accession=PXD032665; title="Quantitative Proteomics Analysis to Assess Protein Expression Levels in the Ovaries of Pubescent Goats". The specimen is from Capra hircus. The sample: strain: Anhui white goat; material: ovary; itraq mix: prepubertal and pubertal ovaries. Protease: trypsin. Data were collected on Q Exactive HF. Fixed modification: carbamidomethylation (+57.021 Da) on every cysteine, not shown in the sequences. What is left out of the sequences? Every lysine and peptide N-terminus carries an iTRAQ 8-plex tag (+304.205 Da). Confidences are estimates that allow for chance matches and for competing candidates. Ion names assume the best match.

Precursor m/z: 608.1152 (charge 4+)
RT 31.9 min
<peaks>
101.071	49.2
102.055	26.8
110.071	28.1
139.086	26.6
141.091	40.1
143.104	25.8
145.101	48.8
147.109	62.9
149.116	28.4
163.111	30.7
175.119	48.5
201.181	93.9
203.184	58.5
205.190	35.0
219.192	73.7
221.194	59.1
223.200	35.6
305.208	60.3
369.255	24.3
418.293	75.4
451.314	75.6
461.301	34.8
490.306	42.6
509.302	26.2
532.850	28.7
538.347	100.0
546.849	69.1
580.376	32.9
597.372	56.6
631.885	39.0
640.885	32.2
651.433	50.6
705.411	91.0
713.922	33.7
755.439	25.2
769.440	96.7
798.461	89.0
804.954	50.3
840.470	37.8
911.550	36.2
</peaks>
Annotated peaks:
imm. Q: 101.071
imm. E: 102.055
cleaved tag: 305.208
b1 2+: 369.255
y1: 451.314
b4 2+: 490.306
y2: 538.347
b5 2+: 546.849
b6 2+: 597.372
b7-H2O 2+: 631.885
b7 2+: 640.885
y3: 651.433
b8 2+: 705.411
b9 2+: 769.440
b10 2+: 804.954
b11 2+: 840.470
Hits:
1) KQGGITSEQAAVISK [confident, 99%]
Elemental formula: C85[13C]21H185N28[15N]3O32 | Calculated monoisotopic mass: 2428.4418 Da | Explained intensity: 46% | Bond coverage: 12 of 14 | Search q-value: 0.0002 | Measured neutral mass: 2428.432 Da